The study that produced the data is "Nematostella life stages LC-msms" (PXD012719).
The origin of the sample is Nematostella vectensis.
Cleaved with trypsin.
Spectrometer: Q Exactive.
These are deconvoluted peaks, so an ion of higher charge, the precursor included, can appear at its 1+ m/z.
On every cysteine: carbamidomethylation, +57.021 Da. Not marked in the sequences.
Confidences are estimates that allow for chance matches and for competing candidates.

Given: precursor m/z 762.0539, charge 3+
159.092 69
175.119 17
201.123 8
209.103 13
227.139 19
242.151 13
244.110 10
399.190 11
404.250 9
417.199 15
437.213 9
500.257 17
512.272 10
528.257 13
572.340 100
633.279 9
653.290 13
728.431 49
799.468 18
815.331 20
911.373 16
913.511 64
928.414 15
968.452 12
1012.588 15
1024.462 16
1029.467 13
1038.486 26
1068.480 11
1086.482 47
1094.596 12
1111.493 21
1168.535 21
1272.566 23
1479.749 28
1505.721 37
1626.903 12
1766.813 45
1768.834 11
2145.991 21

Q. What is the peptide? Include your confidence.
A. AHGYVDGDITGWVNAGVPAGSLK
Confidence in the match: 90%

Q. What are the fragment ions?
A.
m/z 404.250: y4
m/z 572.340: y6
m/z 728.431: y8
m/z 799.468: y9
m/z 913.511: y10
m/z 1012.588: y11
m/z 209.103: b2
m/z 528.257: b5
m/z 815.331: b8
m/z 928.414: b9
m/z 1029.467: b10
m/z 1086.482: b11
m/z 1272.566: b12
m/z 1068.480: b11-H2O
m/z 201.123: int(SL)
m/z 244.110: int(GW)
m/z 159.092: imm. W

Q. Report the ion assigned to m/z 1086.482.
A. The peak at m/z 1086.482 belongs to b11, i.e. the first 11 residues (AHGYVDGDITG), charge 1+.

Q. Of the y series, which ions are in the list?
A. y4, y6, y8, y9, y10 and y11.

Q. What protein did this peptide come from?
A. Carboxypeptidase Q (NEMVEDRAFT_v1g186283, A7S6G6), residues 412 to 434.